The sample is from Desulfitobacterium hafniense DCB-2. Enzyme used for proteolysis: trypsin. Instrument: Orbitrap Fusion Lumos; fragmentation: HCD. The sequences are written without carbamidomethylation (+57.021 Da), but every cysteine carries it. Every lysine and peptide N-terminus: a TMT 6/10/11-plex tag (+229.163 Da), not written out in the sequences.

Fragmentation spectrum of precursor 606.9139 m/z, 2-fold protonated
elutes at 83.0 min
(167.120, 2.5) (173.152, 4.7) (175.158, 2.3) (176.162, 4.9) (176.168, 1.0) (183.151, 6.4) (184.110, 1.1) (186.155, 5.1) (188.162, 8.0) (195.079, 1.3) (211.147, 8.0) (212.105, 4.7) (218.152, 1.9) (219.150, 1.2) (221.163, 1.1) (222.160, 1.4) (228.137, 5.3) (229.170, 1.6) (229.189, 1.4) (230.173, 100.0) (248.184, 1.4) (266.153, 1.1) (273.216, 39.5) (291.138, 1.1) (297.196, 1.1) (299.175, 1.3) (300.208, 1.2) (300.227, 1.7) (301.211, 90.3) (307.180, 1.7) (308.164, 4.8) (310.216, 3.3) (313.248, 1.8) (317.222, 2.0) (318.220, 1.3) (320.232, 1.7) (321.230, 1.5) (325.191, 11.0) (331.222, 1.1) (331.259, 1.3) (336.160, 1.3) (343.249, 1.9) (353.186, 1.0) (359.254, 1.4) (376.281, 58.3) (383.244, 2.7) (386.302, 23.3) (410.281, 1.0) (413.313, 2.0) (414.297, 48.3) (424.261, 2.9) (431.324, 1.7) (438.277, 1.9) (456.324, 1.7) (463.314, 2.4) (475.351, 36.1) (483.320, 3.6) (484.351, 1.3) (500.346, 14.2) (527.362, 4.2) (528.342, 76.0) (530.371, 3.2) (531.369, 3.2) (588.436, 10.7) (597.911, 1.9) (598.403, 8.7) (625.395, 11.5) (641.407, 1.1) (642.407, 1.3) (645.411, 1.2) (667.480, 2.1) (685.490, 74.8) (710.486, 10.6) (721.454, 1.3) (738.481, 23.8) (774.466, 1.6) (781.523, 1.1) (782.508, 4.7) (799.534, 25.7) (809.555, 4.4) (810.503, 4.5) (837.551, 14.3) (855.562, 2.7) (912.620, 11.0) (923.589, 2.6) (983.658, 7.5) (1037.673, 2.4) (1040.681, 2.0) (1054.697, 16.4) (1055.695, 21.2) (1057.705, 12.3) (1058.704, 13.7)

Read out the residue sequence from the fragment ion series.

With a charge of 2+, the precursor at m/z 606.9139 amounts to 1211.813 Da as a neutral molecule.

Start at 19.018 (water plus a proton) and follow the y series from the C-terminus:
y1 376.281: +357.263 = K(+229.16)
y2 475.351: +99.070 = V
y3 588.436: +113.085 = L/I
y4 685.490: +97.054 = P
y5 799.534: +114.044 = N
y6 912.620: +113.086 = L/I
Final y -> MH+: 300.20 = A with the terminal +229.16

For the b series, read from the N-terminus and start from a proton (1.007):
b1 301.211: +300.204 = A with the terminal +229.16
b2 414.297: +113.086 = L/I
b3 528.342: +114.045 = N
b4 625.395: +97.053 = P
b5 738.481: +113.086 = L/I
b6 837.551: +99.070 = V
Beyond the last b ion, up to the whole peptide (MH+, less water): 357.26 = K(+229.16)

The peptide in the match is AINPLVK, at 1211.801 Da by calculation. These steps cannot tell L from I.

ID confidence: 99%
Interpreted peaks:
| m/z | ion |
|---|---|
| 183.151 | int. PL-CO |
| 184.110 | int. NP-CO |
| 211.147 | int. PL |
| 212.105 | int. NP |
| 228.137 | int. IN |
| 230.173 | intact tag |
| 273.216 | a1 |
| 301.211 | b1 |
| 310.216 | int. PLV |
| 325.191 | int. INP |
| 343.249 | y4^2 |
| 359.254 | y1-NH3 |
| 376.281 | y1 |
| 386.302 | a2 |
| 414.297 | b2 |
| 424.261 | int. NPLV |
| 438.277 | int. INPL |
| 475.351 | y2 |
| 500.346 | a3 |
| 528.342 | b3 |
| 588.436 | y3 |
| 597.911 | precursor-H2O^2 |
| 598.403 | precursor-NH3^2 |
| 625.395 | b4 |
| 667.480 | y4-H2O |
| 685.490 | y4 |
| 710.486 | a5 |
| 721.454 | b5-NH3 |
| 738.481 | b5 |
| 782.508 | y5-NH3 |
| 799.534 | y5 |
| 809.555 | a6 |
| 837.551 | b6 |
| 912.620 | y6 |